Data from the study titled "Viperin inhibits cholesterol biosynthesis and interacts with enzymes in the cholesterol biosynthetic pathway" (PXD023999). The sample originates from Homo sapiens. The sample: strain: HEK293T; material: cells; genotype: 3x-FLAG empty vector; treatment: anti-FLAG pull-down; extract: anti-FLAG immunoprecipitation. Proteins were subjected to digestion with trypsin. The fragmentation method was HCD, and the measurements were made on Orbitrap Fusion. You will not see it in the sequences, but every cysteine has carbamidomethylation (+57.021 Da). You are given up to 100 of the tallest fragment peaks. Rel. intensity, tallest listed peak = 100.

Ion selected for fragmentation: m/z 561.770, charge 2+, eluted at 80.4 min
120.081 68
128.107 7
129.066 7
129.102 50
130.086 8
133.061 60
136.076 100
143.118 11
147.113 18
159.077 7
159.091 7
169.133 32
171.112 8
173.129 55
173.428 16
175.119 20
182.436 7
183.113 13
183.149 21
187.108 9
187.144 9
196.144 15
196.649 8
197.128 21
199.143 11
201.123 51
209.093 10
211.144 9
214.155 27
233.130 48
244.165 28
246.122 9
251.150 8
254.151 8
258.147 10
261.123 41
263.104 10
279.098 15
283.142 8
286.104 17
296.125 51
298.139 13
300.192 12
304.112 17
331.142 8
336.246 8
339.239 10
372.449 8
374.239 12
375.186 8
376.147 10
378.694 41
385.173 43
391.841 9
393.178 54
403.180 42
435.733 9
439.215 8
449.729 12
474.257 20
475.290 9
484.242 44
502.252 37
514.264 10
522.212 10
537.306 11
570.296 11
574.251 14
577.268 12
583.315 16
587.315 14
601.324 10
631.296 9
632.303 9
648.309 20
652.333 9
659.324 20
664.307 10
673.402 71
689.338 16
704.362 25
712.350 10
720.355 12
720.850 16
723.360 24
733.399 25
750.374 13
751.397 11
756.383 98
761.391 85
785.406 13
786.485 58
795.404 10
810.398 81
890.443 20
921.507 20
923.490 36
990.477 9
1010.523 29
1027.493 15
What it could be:
1. VSDTVVEPYN [very strong]
Mods: none | Chemical formula: C49H75N11O19 | Bonds covered: 7 of 9
Fragment assignments:
mz,ion
133.061,y1
296.125,y2
393.178,y3
720.355,y6
187.108,b2
403.180,b4
502.252,b5
601.324,b6
990.477,b9
279.098,y2-NH3
376.147,y3-NH3
385.173,b4-H2O
484.242,b5-H2O
583.315,b6-H2O
712.350,b7-H2O
375.186,a4
474.257,a5
286.104,internal SDT-H2O
300.192,internal TVV
304.112,internal SDT
136.076,imm(Y)